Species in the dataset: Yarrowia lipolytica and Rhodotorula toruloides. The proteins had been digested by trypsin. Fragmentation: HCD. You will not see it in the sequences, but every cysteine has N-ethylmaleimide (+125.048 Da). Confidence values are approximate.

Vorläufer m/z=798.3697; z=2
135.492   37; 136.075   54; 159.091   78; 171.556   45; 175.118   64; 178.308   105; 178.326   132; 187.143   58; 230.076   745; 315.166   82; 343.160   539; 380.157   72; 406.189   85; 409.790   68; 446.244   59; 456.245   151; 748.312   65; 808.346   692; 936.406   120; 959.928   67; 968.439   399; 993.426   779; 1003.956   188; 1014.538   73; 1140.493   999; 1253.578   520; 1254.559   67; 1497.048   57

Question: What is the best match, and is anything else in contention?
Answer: {"DNILFGQPYDEER": "99%"}

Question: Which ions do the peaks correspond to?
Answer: 136.075 (imm. Y), 175.118 (y1), 230.076 (b2), 315.166 (a3), 343.160 (b3), 456.245 (b4), 808.346 (y6), 936.406 (y7), 993.426 (y8), 1140.493 (y9), 1253.578 (y10)

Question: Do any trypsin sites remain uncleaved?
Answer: No site was missed.

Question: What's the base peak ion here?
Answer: m/z 1140.493: y9, the last 9 residues (FGQPYDEER), charge 1+.

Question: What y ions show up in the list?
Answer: y1, y6, y7, y8, y9 and y10.